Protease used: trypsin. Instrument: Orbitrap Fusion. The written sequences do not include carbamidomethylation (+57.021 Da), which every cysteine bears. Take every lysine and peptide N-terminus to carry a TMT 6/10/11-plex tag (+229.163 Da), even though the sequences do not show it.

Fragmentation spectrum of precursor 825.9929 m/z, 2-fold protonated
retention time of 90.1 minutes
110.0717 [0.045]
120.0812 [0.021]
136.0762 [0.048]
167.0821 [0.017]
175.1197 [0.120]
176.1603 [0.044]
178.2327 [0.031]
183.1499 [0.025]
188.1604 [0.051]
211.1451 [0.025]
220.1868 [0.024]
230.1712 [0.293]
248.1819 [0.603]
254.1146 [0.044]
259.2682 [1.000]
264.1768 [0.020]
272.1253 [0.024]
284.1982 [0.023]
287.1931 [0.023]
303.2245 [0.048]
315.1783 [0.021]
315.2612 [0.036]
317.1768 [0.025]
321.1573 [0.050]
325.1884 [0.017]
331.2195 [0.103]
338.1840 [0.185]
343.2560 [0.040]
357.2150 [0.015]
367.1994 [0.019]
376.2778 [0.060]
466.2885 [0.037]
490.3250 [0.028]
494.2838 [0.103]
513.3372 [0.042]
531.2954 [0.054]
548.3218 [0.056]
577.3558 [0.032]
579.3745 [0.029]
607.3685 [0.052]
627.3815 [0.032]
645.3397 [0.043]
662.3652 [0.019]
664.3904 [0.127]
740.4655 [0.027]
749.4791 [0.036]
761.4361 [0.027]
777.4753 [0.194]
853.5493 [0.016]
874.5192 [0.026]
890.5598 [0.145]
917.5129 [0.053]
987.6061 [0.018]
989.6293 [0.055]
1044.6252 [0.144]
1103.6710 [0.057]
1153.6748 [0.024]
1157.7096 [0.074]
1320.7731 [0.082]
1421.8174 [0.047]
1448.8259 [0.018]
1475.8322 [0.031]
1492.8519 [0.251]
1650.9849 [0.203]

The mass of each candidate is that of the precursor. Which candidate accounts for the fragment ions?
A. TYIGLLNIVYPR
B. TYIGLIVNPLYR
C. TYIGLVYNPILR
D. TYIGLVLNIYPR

Choice B, TYIGLIVNPLYR.

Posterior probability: 0.99
Ions assigned: immonium Y (136.0762) | y1 (175.1197) | tag ion (230.1712) | internal IGL (284.1982) | a1 (303.2245) | y2-NH3 (321.1573) | internal NPL (325.1884) | b1 (331.2195) | y2 (338.1840) | a2 (466.2885) | b2 (494.2838) | y4-NH3 (531.2954) | y4 (548.3218) | a3 (579.3745) | b3 (607.3685) | y5-NH3 (645.3397) | y5 (662.3652) | b4 (664.3904) | a5 (749.4791) | y6 (761.4361) | b5 (777.4753) | y7 (874.5192) | b6 (890.5598) | y8 (987.6061) | b7 (989.6293) | y9 (1044.6252) | b8 (1103.6710) | y10 (1157.7096) | y11 (1320.7731) | p (1650.9849)